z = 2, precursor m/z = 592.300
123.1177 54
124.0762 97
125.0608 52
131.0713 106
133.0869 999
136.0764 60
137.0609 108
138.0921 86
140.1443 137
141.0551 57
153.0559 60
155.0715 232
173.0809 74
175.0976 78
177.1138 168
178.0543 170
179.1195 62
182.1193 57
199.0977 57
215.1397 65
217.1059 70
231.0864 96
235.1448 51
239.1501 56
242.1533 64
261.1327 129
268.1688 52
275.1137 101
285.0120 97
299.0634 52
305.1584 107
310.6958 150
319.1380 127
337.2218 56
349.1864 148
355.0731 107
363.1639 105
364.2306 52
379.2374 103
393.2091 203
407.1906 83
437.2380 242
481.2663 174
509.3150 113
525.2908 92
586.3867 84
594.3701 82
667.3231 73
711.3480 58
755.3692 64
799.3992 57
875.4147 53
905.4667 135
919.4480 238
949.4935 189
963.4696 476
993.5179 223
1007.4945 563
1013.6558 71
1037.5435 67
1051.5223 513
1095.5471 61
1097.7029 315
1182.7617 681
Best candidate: KM(+15.99)LNKSFWN
Match confidence: probable, 85%
Cleavages seen: 2 of 8 | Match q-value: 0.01 | Source protein: Isoform 2 of Mitochondrial adenyl nucleotide antiporter SLC25A23 (SLC25A23, Q9BV35-2) | Organism: Homo sapiens | Measured neutral mass: 1182.585 Da | Order not fixed by the main ion series: K1-F7
Annotation:
319.14  y_2
1051.52  b_8

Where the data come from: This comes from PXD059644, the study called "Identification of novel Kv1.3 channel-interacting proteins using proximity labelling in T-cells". Source species: Homo sapiens. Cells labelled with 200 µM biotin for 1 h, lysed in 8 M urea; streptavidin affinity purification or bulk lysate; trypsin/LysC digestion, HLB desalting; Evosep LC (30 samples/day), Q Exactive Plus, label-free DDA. The sample: strain: Jurkat clone E6-1; material: cells; medium: RPMI-1640 with 10% FBS. Digested with trypsin. Peaks come from MaxQuant's processed lists, in which most multiply charged fragments are given as 1+.